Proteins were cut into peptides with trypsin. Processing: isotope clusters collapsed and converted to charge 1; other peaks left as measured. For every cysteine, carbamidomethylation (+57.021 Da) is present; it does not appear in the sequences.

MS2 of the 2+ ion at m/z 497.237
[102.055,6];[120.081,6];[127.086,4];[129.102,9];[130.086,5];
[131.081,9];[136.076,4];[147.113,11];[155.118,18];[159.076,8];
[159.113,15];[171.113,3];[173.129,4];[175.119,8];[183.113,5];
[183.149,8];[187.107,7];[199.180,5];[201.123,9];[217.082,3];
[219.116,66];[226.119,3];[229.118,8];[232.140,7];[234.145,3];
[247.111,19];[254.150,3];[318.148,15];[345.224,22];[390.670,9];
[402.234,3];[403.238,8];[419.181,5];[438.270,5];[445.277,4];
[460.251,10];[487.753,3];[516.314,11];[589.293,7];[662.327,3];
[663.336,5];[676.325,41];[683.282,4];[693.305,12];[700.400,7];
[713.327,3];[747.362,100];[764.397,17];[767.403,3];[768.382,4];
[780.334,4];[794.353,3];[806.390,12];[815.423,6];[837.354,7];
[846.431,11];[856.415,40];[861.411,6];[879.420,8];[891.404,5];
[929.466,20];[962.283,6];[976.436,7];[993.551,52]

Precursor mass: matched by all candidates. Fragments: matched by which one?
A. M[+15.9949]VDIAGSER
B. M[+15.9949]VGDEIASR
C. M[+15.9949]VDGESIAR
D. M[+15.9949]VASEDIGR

D
Looking at matched b and y ions, we get 4 for A, 4 for B, 4 for C and 10 for D.

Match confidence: high, 99%
Peak identities: 102.055: E immonium, 131.081: AS-CO internal, 159.076: AS internal, 171.113: VA internal, 175.119: y1, 183.113: b2-CH4SO, 201.123: DI-CO internal, 217.082: SE internal, 219.116: a2, 229.118: DI internal, 232.140: y2, 247.111: b2, 254.150: b3-CH4SO, 318.148: b3, 345.224: y3, 460.251: y4, 589.293: y5, 676.325: y6, 747.362: y7, 846.431: y8